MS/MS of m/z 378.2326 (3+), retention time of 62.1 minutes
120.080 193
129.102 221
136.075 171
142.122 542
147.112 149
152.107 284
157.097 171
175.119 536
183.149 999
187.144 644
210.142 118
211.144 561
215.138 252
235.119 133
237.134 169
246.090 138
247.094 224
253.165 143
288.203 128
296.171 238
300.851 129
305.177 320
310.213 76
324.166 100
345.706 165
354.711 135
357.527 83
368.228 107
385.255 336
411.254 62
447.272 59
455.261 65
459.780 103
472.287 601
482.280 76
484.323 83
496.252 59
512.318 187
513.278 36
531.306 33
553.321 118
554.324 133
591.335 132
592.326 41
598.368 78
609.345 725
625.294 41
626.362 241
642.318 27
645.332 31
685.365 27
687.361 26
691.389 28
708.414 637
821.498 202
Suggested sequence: LTPIVHSPLR
Estimated confidence: 99%
Runners-up: none close
Mods: none; Chemical formula: C52H89N15O13; Precursor mass error: -0.4 ppm; Explained intensity: 66%; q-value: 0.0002; Measured neutral mass: 1131.676 Da
Fragment ions: 175.12: y1+ | 288.20: y2+ | 385.26: y3+ | 472.29: y4+ | 609.35: y5+ | 305.18: y5++ | 708.41: y6+ | 354.71: y6++ | 821.50: y7+ | 411.25: y7++ | 459.78: y8++ | 215.14: b2+ | 368.23: y3-NH3+ | 455.26: y4-NH3+ | 591.34: y5-H2O+ | 592.33: y5-NH3+ | 296.17: y5-H2O++ | 691.39: y6-NH3+ | 345.71: y6-H2O++ | 187.14: a2+ | 183.15: internal PI-CO | 211.14: internal PI | 237.13: internal VH | 310.21: internal PIV | 324.17: internal VHS | 447.27: internal PIVH

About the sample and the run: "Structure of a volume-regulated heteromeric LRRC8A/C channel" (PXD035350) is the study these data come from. Species listed for the study: Homo sapiens and Mus musculus. Digestion of the proteins employed trypsin. Instrument: Orbitrap Exploris 480.